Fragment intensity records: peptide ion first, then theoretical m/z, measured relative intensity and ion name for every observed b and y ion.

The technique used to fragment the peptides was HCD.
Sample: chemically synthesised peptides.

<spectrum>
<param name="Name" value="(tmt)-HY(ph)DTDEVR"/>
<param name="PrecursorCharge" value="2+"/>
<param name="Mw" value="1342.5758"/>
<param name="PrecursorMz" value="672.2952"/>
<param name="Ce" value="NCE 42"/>
<moz>175.119 274.187 367.229 403.230 471.184 518.257 535.705 610.259 619.305 725.286 734.332 941.360 977.361 1070.403 1169.471</moz>
<intensity>929 999 320 549 360 70 50 60 430 300 70 350 80 140 110</intensity>
<ann>"y1" "y2" "b1" "y3" "b5 2+" "y4" "b6 2+" "b2" "y5" "b3" "y6" "b5" "y7" "b6" "b7"</ann>
</spectrum>

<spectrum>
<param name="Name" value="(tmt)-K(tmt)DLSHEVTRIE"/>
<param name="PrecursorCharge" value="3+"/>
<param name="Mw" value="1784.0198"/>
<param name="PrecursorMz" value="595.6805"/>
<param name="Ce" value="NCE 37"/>
<moz>148.060 261.145 294.218 351.731 408.273 417.246 442.235 451.789 518.293 520.319 584.840 587.428 617.362 634.374 684.898 702.455 746.404 883.463 902.571 970.495 1083.579 1198.606</moz>
<intensity>120 60 90 999 140 30 90 200 80 360 430 50 240 120 100 110 240 130 30 110 180 70</intensity>
<ann>"y1" "y2" "b1 2+" "b2 2+" "b3 2+" "y3" "y7 2+" "b4 2+" "y4" "b5 2+" "b6 2+" "b1" "y5" "b7 2+" "b8 2+" "b2" "y6" "y7" "b4" "y8" "y9" "y10"</ann>
</spectrum>

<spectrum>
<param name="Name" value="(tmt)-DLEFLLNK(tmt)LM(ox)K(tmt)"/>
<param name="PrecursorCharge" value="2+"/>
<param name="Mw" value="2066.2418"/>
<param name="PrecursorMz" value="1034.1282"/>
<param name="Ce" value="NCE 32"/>
<moz>345.197 376.276 458.281 523.311 554.352 587.324 610.894 636.395 667.436 716.434 734.392 740.970 772.976 805.491 846.494 847.476 862.033 960.560 1074.603 1107.696 1220.780 1333.864 1431.861 1480.933 1544.945 1609.975 1691.981 1723.059</moz>
<intensity>484 605 242 242 61 726 91 242 91 91 575 272 212 91 242 757 999 636 242 484 363 212 272 242 303 91 121 61</intensity>
<ann>"b1" "y1" "b2" "y2" "y5 2+" "b3" "y6 2+" "y3" "y7 2+" "b8 2+" "b4" "y8 2+" "b9 2+" "y9 2+" "b10 2+" "b5" "y10 2+" "b6" "b7" "y5" "y6" "y7" "b8" "y8" "b9" "y9" "b10" "y10"</ann>
</spectrum>

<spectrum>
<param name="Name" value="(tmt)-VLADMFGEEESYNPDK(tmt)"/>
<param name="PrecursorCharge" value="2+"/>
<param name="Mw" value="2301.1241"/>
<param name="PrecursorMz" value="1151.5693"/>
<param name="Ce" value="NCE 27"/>
<moz>329.239 376.276 442.323 513.360 588.355 628.387 702.398 759.427 906.496 952.494 963.517 1081.536 1092.560 1210.579 1221.602 1350.645 1396.643 1543.711 1600.740 1674.752 1714.783 1789.779 1926.863</moz>
<intensity>270 999 250 190 639 649 270 170 220 210 60 70 160 80 100 100 120 80 80 100 100 60 70</intensity>
<ann>"b1" "y1" "b2" "b3" "y3" "b4" "y4" "b5" "b6" "y6" "b7" "y7" "b8" "y8" "b9" "b10" "y10" "y11" "b12" "y12" "b13" "y13" "b15"</ann>
</spectrum>

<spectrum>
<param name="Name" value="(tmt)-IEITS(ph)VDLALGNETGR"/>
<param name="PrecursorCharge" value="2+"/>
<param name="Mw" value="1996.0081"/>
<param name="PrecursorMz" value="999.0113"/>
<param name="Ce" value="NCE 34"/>
<moz>175.119 333.188 343.254 462.231 472.297 585.381 633.295 686.429 746.379 817.416 930.500 1045.527 1067.522 1144.596</moz>
<intensity>350 190 699 60 999 430 180 130 170 170 679 180 90 230</intensity>
<ann>"y1" "y3" "b1" "y4" "b2" "b3" "y6" "b4" "y7" "y8" "y9" "y10" "b7" "y11"</ann>
</spectrum>

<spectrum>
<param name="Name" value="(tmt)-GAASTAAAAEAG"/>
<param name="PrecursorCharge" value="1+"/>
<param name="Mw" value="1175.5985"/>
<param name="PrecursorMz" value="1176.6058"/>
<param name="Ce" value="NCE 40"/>
<moz>287.192 358.229 429.266 516.298 617.346 688.383 759.420 830.457 901.494 1030.537</moz>
<intensity>509 929 849 919 929 999 699 340 90 30</intensity>
<ann>"b1" "b2" "b3" "b4" "b5" "b6" "b7" "b8" "b9" "b10"</ann>
</spectrum>